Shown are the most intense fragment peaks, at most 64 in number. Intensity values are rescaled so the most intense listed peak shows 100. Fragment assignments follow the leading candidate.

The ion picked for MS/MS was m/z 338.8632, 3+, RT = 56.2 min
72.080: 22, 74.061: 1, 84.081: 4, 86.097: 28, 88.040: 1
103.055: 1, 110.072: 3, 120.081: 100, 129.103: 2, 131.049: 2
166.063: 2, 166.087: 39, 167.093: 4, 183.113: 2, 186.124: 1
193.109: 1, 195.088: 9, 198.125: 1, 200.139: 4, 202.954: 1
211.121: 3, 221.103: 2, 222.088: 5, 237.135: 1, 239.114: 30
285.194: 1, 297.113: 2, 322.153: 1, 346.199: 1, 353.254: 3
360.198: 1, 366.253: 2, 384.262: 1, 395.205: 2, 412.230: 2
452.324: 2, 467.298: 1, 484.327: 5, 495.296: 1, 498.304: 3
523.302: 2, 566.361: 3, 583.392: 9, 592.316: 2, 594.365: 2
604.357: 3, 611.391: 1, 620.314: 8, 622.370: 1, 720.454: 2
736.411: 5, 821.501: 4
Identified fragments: 72.080 immonium V | 74.061 a1 | 84.081 immonium K-NH3 | 86.097 immonium L/I | 110.072 immonium H | 120.081 immonium F | 166.087 y1 | 167.093 y1 isotope | 186.124 int(GK) | 211.121 a2 | 221.103 b2-H2O | 237.135 int(HV) | 239.114 b2 | 285.194 int(VGK) | 360.198 b7-NH3++ | 384.262 int(VGKV) | 395.205 b4 | 523.302 b5 | 604.357 b6-H2O | 622.370 b6 | 736.411 b7
Peptide call: THVGKVNIF, probability 99%
Molecular formula: C47H75N13O12 | Calculated mass: 1013.5658 Da | Share of listed intensity explained: 75% | Cleavages seen: 6 of 8 | Protein match: Superkiller complex protein 8 (SKIC8, Q9GZS3) | Protein positions: 125-133 | Observed mass: 1013.568 Da | Order not fixed by the main ion series: T1-H2, V3-G4

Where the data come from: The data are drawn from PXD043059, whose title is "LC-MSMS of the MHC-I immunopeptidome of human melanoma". The sample comes from Homo sapiens. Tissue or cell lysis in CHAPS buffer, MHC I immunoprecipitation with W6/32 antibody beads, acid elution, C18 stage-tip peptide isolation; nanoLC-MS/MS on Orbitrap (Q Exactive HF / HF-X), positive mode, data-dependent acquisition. The sample: extract: MHC class I immunoprecipitated peptides. Digestion enzyme: none used.